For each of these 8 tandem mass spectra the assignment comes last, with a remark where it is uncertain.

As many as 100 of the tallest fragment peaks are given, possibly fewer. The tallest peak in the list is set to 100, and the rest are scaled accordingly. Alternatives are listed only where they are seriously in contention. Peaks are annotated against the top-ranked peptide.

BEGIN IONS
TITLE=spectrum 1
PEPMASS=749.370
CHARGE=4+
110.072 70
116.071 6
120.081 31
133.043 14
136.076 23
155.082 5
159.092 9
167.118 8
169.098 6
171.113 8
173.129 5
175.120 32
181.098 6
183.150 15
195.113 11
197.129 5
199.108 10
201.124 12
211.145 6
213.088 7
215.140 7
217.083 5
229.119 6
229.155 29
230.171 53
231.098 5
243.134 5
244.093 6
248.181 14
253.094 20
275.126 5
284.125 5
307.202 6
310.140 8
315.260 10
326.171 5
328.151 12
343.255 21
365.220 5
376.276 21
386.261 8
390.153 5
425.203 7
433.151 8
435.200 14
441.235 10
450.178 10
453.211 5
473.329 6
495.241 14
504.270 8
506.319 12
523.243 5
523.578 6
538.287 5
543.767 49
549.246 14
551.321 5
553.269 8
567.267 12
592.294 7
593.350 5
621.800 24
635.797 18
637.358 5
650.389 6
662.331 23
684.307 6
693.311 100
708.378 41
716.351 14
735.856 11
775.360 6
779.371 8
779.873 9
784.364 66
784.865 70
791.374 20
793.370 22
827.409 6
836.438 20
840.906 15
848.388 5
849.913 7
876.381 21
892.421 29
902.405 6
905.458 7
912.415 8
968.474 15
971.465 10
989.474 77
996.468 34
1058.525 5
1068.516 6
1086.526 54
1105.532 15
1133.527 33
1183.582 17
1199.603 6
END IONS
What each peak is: y1 +R at 175.12, y3 +C(cam)N(deam) at 450.18, y4 +V at 549.25, y4++ at 275.13, y5 +L at 662.33, y6 +E at 791.37, y7 +T at 892.42, y8 +P at 989.47, y8++ at 495.24, y9 +P at 1086.53, y9++ at 543.77, y10 +P at 1183.58, y10++ at 592.29, b1 +(tmt)-L at 343.26, b2 +Y at 506.32, b3 +S at 593.35, b4 +D at 708.38, b5 +Q at 836.44, b6 +C(cam) at 996.47, b7 +H at 1133.53, b7++ at 567.27, b8++ +H at 635.80, b9++ +N(deam) at 693.31, b11++ +LS at 793.37, b12++ +L at 849.91, y3-NH3 at 433.15, y8-H2O at 971.47, y9-H2O at 1068.52, b9-H2O++ at 684.31, b11-H2O++ at 784.36, b12-H2O++ at 840.91, a1 at 315.26, a6 at 968.47, a7 at 1105.53, internal-PP-CO at 167.12, internal-PT-CO at 171.11, internal-LS-CO at 173.13, internal-PT-H2O at 181.10, internal-LP-CO at 183.15, internal-PP at 195.11, internal-PT at 199.11, internal-LS at 201.12, internal-LP at 211.15, internal-TE-H2O at 213.09, internal-EL-CO at 215.14, internal-N(deam)L at 229.12, internal-TE at 231.10, internal-EL at 243.13, internal-DQ at 244.09, internal-HN(deam) at 253.09, internal-PTE-H2O at 310.14, internal-PTE at 328.15, internal-HHN(deam) at 390.15, internal-PPTE at 425.20, internal-PTEL at 441.24, internal-HN(deam)LS at 453.21, internal-PPTEL at 538.29, internal-PPTELV at 637.36, imm. H at 110.07, imm. C(cam) at 133.04, imm. Y at 136.08, intact tag at 230.17, b11-H2O++ isotope at 784.87
Rank 1: (tmt)-LYSDQC(cam)HHN(deam)LSLLPPPTELVC(cam)N(deam)R, 90%
Modified residues: a TMT 6/10/11-plex tag on the N-terminus, carbamidomethylation on C6, deamidation on N9, carbamidomethylation on C21 and deamidation on N22
Formula: C127[13C]4H205N34[15N]O41S2
Matched intensity: 78%
Observed mass: 2993.451 Da

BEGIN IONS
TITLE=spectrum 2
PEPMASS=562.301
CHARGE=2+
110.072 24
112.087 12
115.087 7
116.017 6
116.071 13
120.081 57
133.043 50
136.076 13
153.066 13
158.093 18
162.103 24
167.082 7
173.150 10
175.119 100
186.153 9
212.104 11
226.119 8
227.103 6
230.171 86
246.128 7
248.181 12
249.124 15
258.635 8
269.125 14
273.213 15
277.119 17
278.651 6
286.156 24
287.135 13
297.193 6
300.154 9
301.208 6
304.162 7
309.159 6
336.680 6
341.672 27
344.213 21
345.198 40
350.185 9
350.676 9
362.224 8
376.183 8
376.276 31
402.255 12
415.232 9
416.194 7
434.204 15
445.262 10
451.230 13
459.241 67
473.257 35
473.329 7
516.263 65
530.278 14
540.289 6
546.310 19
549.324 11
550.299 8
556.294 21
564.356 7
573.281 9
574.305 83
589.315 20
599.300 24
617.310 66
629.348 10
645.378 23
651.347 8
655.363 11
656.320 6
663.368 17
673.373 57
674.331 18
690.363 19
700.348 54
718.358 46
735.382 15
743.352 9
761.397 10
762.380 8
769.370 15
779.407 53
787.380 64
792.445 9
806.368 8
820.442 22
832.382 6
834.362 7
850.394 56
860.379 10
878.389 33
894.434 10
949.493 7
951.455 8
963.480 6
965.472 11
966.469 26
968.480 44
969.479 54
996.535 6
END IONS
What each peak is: y1 +R at 175.12, y2 +E at 304.16, y3 +F at 451.23, y4 +V at 550.30, y5 +T at 651.35, y6 +Q at 779.41, b1 +(tmt)-N(deam) at 345.20, b2 +Q at 473.26, b3 +T at 574.31, b4 +V at 673.37, b5 +F at 820.44, b6 +E at 949.49, y1-NH3 at 158.09, y2-H2O at 286.16, y2-NH3 at 287.14, y3-NH3 at 434.20, y6-H2O at 761.40, y6-NH3 at 762.38, b3-H2O at 556.29, b4-H2O at 655.36, a2 at 445.26, a3 at 546.31, a4 at 645.38, a5 at 792.45, internal-VFE at 376.18, imm. R-NH3 at 112.09, imm. F at 120.08, intact tag at 230.17
Rank 1: (tmt)-N(deam)QTVFER, 99%
Modified residues: a TMT 6/10/11-plex tag on the N-terminus and deamidation on N1
Formula: C46[13C]4H79N12[15N]O16
Matched intensity: 37%
Observed mass: 1122.587 Da

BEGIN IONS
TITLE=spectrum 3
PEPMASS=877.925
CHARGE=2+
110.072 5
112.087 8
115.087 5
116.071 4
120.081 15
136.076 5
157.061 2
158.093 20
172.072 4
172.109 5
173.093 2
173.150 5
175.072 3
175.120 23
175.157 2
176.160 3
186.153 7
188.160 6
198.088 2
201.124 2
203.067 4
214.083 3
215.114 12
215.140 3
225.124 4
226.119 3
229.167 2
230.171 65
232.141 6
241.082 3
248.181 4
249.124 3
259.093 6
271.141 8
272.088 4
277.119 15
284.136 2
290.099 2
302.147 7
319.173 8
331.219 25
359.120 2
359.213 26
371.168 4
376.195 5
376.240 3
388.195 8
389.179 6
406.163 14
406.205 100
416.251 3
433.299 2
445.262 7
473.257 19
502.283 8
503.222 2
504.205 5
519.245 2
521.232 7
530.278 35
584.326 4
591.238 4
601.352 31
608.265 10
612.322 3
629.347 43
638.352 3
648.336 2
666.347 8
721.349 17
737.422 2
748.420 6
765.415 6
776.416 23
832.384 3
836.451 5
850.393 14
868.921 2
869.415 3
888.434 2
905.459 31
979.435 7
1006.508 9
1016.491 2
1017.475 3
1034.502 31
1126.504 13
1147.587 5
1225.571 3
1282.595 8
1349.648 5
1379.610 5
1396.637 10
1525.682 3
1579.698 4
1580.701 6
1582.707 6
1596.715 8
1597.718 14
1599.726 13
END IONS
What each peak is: y1 +R at 175.12, y2 +G at 232.14, y3 +S at 319.17, y4 +S at 406.21, y5 +N(deam) at 521.23, y6 +S at 608.27, y7 +I at 721.35, y8 +E at 850.39, y9 +E at 979.44, y10 +F at 1126.50, y11 +V at 1225.57, y12 +G at 1282.60, y13 +N at 1396.64, b1 +(tmt)-E at 359.21, b2 +N at 473.26, b3 +G at 530.28, b4 +V at 629.35, b5 +F at 776.42, b6 +E at 905.46, b7 +E at 1034.50, b8 +I at 1147.59, b10 +SN(deam) at 1349.65, y1-NH3 at 158.09, y2-NH3 at 215.11, y3-NH3 at 302.15, y4-H2O at 388.20, y4-NH3 at 389.18, y5-H2O at 503.22, y5-NH3 at 504.21, y6-NH3 at 591.24, y8-H2O at 832.38, y13-NH3 at 1379.61, b4-NH3 at 612.32, b6-NH3 at 888.43, b7-H2O at 1016.49, b7-NH3 at 1017.48, a1 at 331.22, a2 at 445.26, a3 at 502.28, a4 at 601.35, a5 at 748.42, a7 at 1006.51, parent-H2O++ at 868.92, parent-NH3++ at 869.42, internal-SS-H2O at 157.06, internal-NG at 172.07, internal-SS at 175.07, internal-IS at 201.12, internal-SN(deam) at 203.07, internal-EE-H2O at 241.08, internal-FE-CO at 249.12, internal-EE at 259.09, internal-NGV at 271.14, internal-SN(deam)S-H2O at 272.09, internal-FE at 277.12, internal-SN(deam)S at 290.10, internal-FEE at 406.16, internal-FEEI at 519.25, imm. R-NH3 at 112.09, imm. F at 120.08, intact tag at 230.17
Rank 1: (tmt)-ENGVFEEISN(deam)SSGR, 99%
Modified residues: a TMT 6/10/11-plex tag on the N-terminus and deamidation on N10
Formula: C70[13C]4H116N19[15N]O29
Matched intensity: 82%
Observed mass: 1753.835 Da

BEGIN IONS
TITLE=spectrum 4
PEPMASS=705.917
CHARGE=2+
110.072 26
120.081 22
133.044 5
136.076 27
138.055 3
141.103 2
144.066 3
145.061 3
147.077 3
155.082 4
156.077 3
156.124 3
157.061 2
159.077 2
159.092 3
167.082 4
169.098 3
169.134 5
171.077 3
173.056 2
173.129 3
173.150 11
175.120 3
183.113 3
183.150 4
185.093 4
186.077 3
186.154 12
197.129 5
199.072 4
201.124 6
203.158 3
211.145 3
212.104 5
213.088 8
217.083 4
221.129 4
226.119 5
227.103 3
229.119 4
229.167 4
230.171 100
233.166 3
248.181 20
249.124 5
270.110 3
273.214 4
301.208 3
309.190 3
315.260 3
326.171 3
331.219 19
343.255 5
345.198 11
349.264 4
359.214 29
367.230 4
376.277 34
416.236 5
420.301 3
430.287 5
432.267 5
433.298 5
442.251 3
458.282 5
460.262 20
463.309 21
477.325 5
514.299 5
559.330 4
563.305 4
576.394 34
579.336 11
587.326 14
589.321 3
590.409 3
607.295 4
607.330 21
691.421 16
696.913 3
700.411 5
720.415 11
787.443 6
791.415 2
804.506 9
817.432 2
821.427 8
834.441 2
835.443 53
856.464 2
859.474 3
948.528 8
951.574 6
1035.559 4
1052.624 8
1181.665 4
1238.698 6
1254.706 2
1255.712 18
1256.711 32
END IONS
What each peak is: y1 +K(tmt) at 376.28, y2 +S at 463.31, y3 +I at 576.39, y7 at 1052.62, b1 +(tmt)-Q(deam) at 359.21, b2 +V at 458.28, b3 +T at 559.33, b5 +FE at 835.44, b6 +I at 948.53, b7 +S at 1035.56, b5-H2O at 817.43, a1 at 331.22, a2 at 430.29, parent-H2O++ at 696.91, imm. F at 120.08, intact tag at 230.17
Rank 1: (tmt)-Q(deam)VTFEISK(tmt), 99%
Modified residues: a TMT 6/10/11-plex tag on the N-terminus, deamidation on Q1 and a TMT 6/10/11-plex tag on K8
Formula: C59[13C]8H109N11[15N]2O19
Matched intensity: 40%
Observed mass: 1409.819 Da

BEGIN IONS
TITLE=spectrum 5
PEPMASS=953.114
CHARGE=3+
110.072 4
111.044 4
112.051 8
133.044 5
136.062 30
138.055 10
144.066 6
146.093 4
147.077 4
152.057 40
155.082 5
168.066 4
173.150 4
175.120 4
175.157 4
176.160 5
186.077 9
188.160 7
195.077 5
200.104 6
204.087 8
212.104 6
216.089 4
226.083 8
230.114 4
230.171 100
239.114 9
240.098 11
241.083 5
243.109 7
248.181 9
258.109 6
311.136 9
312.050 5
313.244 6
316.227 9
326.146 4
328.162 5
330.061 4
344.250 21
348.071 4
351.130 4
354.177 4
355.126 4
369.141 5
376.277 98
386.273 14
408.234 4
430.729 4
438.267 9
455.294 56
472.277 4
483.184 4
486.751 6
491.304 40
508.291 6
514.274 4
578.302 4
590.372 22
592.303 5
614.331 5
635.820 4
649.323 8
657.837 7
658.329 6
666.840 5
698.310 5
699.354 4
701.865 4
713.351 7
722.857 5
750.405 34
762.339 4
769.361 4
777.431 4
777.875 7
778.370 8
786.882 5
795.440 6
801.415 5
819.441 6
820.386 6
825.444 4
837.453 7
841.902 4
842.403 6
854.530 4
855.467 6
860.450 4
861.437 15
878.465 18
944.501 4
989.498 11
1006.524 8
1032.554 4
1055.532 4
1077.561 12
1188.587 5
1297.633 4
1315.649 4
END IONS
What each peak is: y1 +K(tmt) at 376.28, y2 +D at 491.30, y3 +V at 590.37, y4 +C(cam) at 750.41, y5 +Q at 878.47, y6 +Q at 1006.52, y7 +A at 1077.56, b1 +(tmt)-R at 386.27, b4++ +S(ph)PG at 354.18, b10++ at 698.31, b11++ +Q at 762.34, y5-H2O at 860.45, y5-NH3 at 861.44, y5-H2O++ at 430.73, y6-NH3 at 989.50, y8-NH3 at 1188.59, y10-H2O++ at 722.86, b2-H3PO4 at 455.29, b6-H3PO4 at 825.44, b8-H3PO4 at 1055.53, b9-H3PO4++ at 592.30, b10-H3PO4 at 1297.63, b10-H3PO4++ at 649.32, b11-H3PO4++ at 713.35, b12-H3PO4++ at 777.88, b13-H3PO4++ at 841.90, internal-PG at 155.08, internal-QA at 200.10, internal-TQ-H2O at 212.10, internal-TQ at 230.11, internal-QE-H2O at 240.10, internal-QN at 243.11, internal-QE at 258.11, internal-QAQ at 328.16, imm. C(cam) at 133.04, intact tag at 230.17, b12-H3PO4++ isotope at 778.37, b13-H3PO4++ isotope at 842.40
Rank 1: (tmt)-RS(ph)PGSEETQNQEQAQQC(cam)VDK(tmt), 60%; else (tmt)-RSPGSEET(ph)QNQEQAQQC(cam)VDK(tmt), 35%
Positional isomers that this scan does not fully resolve.
Observed mass: 2856.320 Da

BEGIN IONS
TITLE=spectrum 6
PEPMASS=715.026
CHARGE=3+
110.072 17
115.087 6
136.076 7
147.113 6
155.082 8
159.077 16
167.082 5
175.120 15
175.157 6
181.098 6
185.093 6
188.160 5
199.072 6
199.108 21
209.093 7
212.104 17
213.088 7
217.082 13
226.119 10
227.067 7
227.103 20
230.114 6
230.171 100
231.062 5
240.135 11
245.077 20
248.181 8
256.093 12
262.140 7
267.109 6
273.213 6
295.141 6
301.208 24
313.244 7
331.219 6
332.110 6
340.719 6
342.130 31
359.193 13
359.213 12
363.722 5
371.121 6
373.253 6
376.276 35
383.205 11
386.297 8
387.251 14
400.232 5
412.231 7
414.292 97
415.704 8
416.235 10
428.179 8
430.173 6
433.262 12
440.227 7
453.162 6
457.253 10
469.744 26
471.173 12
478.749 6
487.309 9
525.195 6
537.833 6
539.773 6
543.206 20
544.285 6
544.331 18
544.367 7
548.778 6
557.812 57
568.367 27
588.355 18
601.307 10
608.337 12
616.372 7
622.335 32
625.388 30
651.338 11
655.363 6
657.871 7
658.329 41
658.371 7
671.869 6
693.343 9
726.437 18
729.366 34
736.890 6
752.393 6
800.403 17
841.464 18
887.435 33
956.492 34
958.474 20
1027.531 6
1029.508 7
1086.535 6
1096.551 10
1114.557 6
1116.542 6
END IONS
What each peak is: y1 +R at 175.12, y3 +PQ at 400.23, y4 +G at 457.25, y5 +S at 544.29, y6 +G at 601.31, y7 +G at 658.33, y8 +A at 729.37, y9 +A at 800.40, y10 +S at 887.44, y11 +A at 958.47, y12 +A at 1029.51, y13 +S at 1116.54, b1 +(tmt)-A at 301.21, b2 +L at 414.29, b4 +PG at 568.37, b5 +G at 625.39, b6 +T at 726.44, b7 +D at 841.46, b8 +N(deam) at 956.49, b9 +A at 1027.53, b10 +S at 1114.56, y3-NH3 at 383.21, y4-NH3 at 440.23, b10-H2O at 1096.55, a1 at 273.21, a2 at 386.30, internal-PGG at 212.10, internal-ASA at 230.11, internal-TDN(deam) at 332.11, internal-PGGTD at 428.18, internal-PGGTDN(deam) at 543.21, intact tag at 230.17
Rank 1: (tmt)-ALPGGTDN(deam)ASAASAAGGSGPQR, 99%
Modified residues: a TMT 6/10/11-plex tag on the N-terminus and deamidation on N8
Formula: C84[13C]4H144N27[15N]O34
Matched intensity: 47%
Observed mass: 2142.056 Da

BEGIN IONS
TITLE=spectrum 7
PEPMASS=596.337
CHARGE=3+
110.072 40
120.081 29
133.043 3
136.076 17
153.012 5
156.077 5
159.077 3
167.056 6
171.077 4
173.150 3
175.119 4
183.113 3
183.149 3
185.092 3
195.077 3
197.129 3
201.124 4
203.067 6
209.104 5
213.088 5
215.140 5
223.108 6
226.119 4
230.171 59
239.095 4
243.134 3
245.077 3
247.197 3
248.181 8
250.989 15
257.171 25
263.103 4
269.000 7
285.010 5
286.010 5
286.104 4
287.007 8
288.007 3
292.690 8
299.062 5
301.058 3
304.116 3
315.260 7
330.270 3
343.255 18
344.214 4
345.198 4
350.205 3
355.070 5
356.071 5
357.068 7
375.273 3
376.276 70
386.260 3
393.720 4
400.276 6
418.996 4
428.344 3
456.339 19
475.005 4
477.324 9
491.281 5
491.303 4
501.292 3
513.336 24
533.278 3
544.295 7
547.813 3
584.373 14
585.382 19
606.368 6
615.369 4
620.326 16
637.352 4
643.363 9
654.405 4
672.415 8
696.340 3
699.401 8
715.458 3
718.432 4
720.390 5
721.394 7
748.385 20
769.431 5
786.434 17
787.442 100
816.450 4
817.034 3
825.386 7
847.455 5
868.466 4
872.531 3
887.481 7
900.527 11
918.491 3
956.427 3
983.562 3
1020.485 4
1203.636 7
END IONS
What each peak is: y1 +K(tmt) at 376.28, b1 +(tmt)-I at 343.26, b2 +I at 456.34, b3 +E at 585.38, b4 +S at 672.42, b5 +D at 787.44, b4-H2O at 654.41, b5-H2O at 769.43, a1 at 315.26, a2 at 428.34, imm. H at 110.07, imm. F at 120.08, intact tag at 230.17
Rank 1: (tmt)-IIESDHPFQNK(tmt) with an M+1 precursor, 90%
Modified residues: a TMT 6/10/11-plex tag on the N-terminus and a TMT 6/10/11-plex tag on K11
Formula: C75[13C]8H130N18[15N]2O23
Matched intensity: 43%
Observed mass: 1785.989 Da (M+1 peak)

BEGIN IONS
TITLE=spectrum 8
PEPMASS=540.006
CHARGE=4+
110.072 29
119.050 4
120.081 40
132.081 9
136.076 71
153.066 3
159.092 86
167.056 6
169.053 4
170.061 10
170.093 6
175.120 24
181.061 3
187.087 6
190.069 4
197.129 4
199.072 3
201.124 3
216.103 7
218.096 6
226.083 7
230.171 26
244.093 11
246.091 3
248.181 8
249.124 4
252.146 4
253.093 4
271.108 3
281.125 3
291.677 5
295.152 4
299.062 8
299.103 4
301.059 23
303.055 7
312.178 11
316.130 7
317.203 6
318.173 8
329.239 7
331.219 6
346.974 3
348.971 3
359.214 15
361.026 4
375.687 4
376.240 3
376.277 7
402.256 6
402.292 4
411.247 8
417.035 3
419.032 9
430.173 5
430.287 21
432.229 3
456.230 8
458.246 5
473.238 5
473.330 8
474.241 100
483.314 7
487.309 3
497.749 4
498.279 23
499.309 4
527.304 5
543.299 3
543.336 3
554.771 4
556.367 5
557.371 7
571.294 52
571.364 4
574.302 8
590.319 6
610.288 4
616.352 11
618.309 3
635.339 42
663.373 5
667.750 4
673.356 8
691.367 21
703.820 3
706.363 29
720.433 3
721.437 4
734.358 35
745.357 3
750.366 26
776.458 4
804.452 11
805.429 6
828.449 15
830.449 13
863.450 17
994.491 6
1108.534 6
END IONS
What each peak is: y1 +R at 175.12, y2 +H at 312.18, y3 +V at 411.25, y4 +S at 498.28, y5 +H at 635.34, y5++ at 318.17, y6 +N(deam) at 750.37, y6++ at 375.69, y7 +L at 863.45, y7++ at 432.23, y8 +M at 994.49, y8++ at 497.75, y9 +N at 1108.53, y9++ at 554.77, b1 +(tmt)-E at 359.21, b2 +D at 474.24, b3 +P at 571.29, b4 +Y at 734.36, y2-NH3 at 295.15, y5-NH3 at 618.31, y10-H2O++ at 610.29, y11-NH3++ at 703.82, b2-H2O at 456.23, a1 at 331.22, a3 at 543.30, a4 at 706.36, internal-EN-CO at 216.10, internal-NM-CO at 218.10, internal-EN-H2O at 226.08, internal-EN at 244.09, internal-NM at 246.09, internal-N(deam)H at 253.09, internal-WE at 316.13, internal-WEN at 430.17, imm. H at 110.07, imm. Y at 136.08, imm. W at 159.09, intact tag at 230.17
Rank 1: (tmt)-EDPYWENMLN(deam)HSVHR, 99%
Modified residues: a TMT 6/10/11-plex tag on the N-terminus and deamidation on N10
Formula: C92[13C]4H138N25[15N]O29S
Matched intensity: 63%
Observed mass: 2155.995 Da

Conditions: The origin of the sample is Mus musculus. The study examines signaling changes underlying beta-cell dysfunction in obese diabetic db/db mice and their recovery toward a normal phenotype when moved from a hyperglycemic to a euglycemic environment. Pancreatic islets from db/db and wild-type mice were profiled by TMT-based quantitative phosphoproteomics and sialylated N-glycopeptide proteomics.